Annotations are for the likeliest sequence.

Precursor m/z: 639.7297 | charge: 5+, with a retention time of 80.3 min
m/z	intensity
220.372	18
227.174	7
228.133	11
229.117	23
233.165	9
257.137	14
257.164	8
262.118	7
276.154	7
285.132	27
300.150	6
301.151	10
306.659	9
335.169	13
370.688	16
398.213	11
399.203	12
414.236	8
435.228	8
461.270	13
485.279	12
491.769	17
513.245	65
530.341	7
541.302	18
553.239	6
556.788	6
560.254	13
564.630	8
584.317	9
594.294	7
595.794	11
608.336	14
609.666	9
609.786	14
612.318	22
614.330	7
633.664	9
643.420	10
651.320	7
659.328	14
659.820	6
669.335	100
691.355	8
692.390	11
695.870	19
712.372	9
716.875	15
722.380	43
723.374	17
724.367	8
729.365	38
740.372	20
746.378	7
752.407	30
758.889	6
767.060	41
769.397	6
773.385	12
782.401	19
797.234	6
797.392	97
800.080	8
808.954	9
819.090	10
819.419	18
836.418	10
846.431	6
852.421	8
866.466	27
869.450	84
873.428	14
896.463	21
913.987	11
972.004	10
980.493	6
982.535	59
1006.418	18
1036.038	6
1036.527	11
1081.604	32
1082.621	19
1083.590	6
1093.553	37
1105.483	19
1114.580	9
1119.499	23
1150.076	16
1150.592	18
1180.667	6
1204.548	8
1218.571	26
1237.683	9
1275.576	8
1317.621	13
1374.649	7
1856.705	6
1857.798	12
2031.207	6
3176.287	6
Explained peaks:
| m/z | ion |
|---|---|
| 276.154 | y2 +EK |
| 461.270 | y4 +GK |
| 608.336 | y5 +F |
| 722.380 | y6 +N |
| 869.450 | y7 +F |
| 435.228 | y7++ |
| 982.535 | y8 +L |
| 491.769 | y8++ |
| 1081.604 | y9 +V |
| 541.302 | y9++ |
| 1180.667 | y10 +V |
| 1237.683 | y11 +G |
| 913.987 | y16++ |
| 609.666 | y16+++ |
| 1036.038 | y18++ +ED |
| 1093.553 | y19++ +D |
| 729.365 | y19+++ |
| 1150.076 | y20++ +I |
| 767.060 | y20+++ |
| 800.080 | y21+++ +V |
| 819.090 | y22+++ +G |
| 285.132 | b2 +HF |
| 398.213 | b3 +I |
| 513.245 | b4 +D |
| 612.318 | b5 +V |
| 306.659 | b5++ |
| 669.335 | b6 +G |
| 335.169 | b6++ |
| 740.372 | b7 +A |
| 370.688 | b7++ |
| 797.392 | b8 +G |
| 399.203 | b8++ |
| 896.463 | b9 +V |
| 852.421 | y7-NH3 |
| 594.294 | b5-H2O |
| 651.320 | b6-H2O |
| 257.137 | a2 |
| 584.317 | a5 |
| 712.372 | a7 |
| 769.397 | a8 |
| 228.133 | int VGA |
| 229.117 | int ID |
| 262.118 | int FN |
| 819.419 | y22+++ M+1 |
Candidate sequences:
#1 HFIDVGAGVIDEDYRGNVGVVLFNFGKEK, probability 99%
PTMs: none | Calculated mass: 3193.6196 Da | Matched intensity: 61% | Protein match: Deoxyuridine 5'-triphosphate nucleotidohydrolase, mitochondrial (DUT, P33316) | Residues: 180-208 | Protein's organism: Homo sapiens | Order not fixed by the main ion series: H1-F2, E12-D13, Y14-V18, G26-K27, E28-K29

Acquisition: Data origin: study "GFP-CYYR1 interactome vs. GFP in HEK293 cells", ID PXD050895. Origin (species): Homo sapiens. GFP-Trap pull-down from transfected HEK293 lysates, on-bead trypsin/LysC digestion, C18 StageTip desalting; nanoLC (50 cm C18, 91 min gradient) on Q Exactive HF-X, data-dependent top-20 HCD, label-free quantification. Sample details: strain: HEK293; material: cell lysate; extract: GFP-Trap affinity pull-down. Digestion protease: trypsin. Instrument: Q Exactive HF-X, HCD.